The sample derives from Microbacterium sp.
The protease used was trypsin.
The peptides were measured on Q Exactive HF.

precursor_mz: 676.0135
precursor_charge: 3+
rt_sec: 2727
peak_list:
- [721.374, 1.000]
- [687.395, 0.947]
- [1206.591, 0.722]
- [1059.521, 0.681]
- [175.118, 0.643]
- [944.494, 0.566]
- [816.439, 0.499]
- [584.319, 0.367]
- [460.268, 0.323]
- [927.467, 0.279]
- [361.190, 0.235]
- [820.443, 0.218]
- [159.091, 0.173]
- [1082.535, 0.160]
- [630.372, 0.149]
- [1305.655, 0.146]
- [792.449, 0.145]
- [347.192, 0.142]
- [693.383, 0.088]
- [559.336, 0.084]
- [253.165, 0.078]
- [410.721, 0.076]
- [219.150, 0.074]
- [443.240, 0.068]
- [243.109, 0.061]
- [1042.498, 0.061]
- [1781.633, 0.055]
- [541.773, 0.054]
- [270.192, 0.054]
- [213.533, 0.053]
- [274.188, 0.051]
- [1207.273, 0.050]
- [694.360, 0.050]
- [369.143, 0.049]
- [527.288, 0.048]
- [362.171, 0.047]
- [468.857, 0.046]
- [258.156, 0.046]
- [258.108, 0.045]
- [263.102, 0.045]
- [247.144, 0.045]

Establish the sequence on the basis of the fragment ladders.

The precursor is at m/z 676.0135, its charge is 3+, and its neutral mass is 2025.019 Da.

For the y series, read from the C-terminus and start from water plus a proton (19.018):
y1 175.118: +156.100 = R
y2 274.188: +99.070 = V
y3 460.268: +186.080 = W
y4 559.336: +99.068 = V
y5 630.372: +71.036 = A
y6 687.395: +57.023 = G
y7 816.439: +129.044 = E
y8 944.494: +128.055 = Q
y9 1059.521: +115.027 = D
y10 1206.591: +147.070 = F
y11 1305.655: +99.064 = V
Gap between the last y ion and the whole peptide (MH+): 720.37 = a gap, not read here

Starting from a proton (1.007), the b series reads from the N-terminus:
b2 270.192: +269.185 = a gap (could be L/I + R, in either order)
b4 527.288: +257.096 = a gap (could be C(+57.02) + P, or E + Q, in either order)
b5 584.319: +57.031 = G
b6 721.374: +137.055 = H
b7 820.443: +99.069 = V
b9 1082.535: +262.092 = a gap (could be D + F, or M + M, in either order)

What the steps support is (269.185 Da)(257.096 Da)GHVFDQEGAVWVR; they leave the rest open.

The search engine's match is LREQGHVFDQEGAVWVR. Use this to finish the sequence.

- LR: calculated 269.185, observed 269.185
- EQ: calculated 257.101, observed 257.096
Calculated mass 2025.018 Da; observed 2025.019 Da.

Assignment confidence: almost certain, 99%
Fragment ions:
- 159.091: imm(W)
- 175.118: y1
- 219.150: int VF-CO
- 247.144: int VF
- 253.165: b2-NH3
- 258.108: int EQ
- 263.102: int FD
- 270.192: b2
- 274.188: y2
- 361.190: b6++
- 362.171: int VFD
- 410.721: b7++
- 443.240: y3-NH3
- 460.268: y3
- 527.288: b4
- 541.773: b9++
- 559.336: y4
- 584.319: b5
- 630.372: y5
- 687.395: y6
- 693.383: a6
- 721.374: b6
- 792.449: a7
- 816.439: y7
- 820.443: b7
- 927.467: y8-NH3
- 944.494: y8
- 1042.498: y9-NH3
- 1059.521: y9
- 1082.535: b9
- 1206.591: y10
- 1305.655: y11